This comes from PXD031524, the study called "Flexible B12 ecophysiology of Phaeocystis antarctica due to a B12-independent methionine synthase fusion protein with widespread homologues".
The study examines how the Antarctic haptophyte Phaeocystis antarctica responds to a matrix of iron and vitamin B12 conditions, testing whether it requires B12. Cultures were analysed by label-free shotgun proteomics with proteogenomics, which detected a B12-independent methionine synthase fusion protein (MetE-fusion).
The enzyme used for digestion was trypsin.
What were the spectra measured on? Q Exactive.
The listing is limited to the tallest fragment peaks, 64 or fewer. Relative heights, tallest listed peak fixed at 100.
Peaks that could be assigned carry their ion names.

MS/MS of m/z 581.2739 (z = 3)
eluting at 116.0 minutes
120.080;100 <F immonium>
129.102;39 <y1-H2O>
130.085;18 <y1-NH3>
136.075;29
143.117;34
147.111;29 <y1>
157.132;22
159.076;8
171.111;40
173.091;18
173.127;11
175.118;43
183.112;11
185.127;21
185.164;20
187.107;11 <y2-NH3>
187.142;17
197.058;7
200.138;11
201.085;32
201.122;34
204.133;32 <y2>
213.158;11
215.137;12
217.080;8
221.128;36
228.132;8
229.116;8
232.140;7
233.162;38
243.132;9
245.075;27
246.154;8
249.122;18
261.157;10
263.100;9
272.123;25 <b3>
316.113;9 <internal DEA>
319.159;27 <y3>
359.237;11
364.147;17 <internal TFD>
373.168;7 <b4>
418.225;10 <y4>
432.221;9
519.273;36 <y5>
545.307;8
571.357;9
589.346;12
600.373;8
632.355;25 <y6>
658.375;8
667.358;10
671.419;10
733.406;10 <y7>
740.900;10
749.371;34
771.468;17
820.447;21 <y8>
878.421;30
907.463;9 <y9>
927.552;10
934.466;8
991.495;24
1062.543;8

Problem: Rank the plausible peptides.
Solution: GDVTFDEASSTLTVDGK - high

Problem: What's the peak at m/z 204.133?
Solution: m/z: 204.133 | Ion: y2 | Description: the last 2 residues (GK), charge 1+